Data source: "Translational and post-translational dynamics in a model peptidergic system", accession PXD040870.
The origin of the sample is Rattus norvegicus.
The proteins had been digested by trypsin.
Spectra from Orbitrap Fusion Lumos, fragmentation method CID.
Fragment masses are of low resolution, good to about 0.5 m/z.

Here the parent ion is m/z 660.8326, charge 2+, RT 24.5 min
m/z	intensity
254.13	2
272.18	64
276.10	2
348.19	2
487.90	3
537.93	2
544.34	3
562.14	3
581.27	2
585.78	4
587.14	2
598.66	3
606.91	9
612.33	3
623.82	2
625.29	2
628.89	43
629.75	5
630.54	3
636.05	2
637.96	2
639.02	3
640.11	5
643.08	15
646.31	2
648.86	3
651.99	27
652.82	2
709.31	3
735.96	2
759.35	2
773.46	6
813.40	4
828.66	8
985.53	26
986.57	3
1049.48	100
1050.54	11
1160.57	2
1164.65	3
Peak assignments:
254.13	y2-H2O
272.18	y2
544.34	b2-H2O
612.33	y5
651.99	parent-H2O++
709.31	b3
759.35	y6
1049.48	b6
1050.54	b6 isotope
Peptide: (tmtpro)-QEM(ox)PQDPR [medium, 80%]
Neutral mass: 1319.651 Da